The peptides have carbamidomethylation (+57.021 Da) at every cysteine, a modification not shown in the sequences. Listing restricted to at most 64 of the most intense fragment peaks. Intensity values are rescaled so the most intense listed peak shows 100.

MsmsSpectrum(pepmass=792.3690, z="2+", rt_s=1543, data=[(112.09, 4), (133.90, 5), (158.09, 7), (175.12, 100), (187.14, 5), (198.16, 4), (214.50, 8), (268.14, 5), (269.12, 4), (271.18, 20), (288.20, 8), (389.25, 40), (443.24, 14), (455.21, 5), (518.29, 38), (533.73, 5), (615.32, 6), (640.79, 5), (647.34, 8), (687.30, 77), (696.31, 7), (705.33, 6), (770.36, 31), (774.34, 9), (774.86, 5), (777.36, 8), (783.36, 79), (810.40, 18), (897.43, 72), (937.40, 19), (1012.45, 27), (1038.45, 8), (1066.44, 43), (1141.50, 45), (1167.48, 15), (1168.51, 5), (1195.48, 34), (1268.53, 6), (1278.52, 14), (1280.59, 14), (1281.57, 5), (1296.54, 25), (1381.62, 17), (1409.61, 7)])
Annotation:
| m/z | ion |
|---|---|
| 175.12 | y1 |
| 288.20 | y2 |
| 389.25 | y3 |
| 518.29 | y4 |
| 647.34 | y5 |
| 810.40 | y6 |
| 897.43 | y7 |
| 1012.45 | y8 |
| 1141.50 | y9 |
| 443.24 | b4 |
| 687.30 | b6 |
| 774.34 | b7 |
| 937.40 | b8 |
| 1066.44 | b9 |
| 533.73 | b9^2 |
| 1195.48 | b10 |
| 1296.54 | b11 |
| 1409.61 | b12 |
| 158.09 | y1-NH3 |
| 271.18 | y2-NH3 |
| 1280.59 | y10-NH3 |
| 640.79 | y10-NH3^2 |
| 269.12 | b3-H2O |
| 1278.52 | b11-H2O |
| 696.31 | b12-H2O^2 |
| 1038.45 | a9 |
| 1167.48 | a10 |
| 1268.53 | a11 |
| 1381.62 | a12 |
| 783.36 | prec-H2O^2 |
| 112.09 | immonium R-NH3 |
Candidate: ASQREDSYEETIR, 99%
Modifications: none
Formula: C64H102N20O27
Calculated mass: 1582.7223 Da
Mass error: +0.7 ppm
Measured neutral mass: 1582.723 Da
Stretches of unproven order: A1-R4

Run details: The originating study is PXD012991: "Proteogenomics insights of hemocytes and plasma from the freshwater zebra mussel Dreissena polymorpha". Sample: Dreissena polymorpha. Cleavage enzyme: trypsin. For these measurements the instrument was Q Exactive.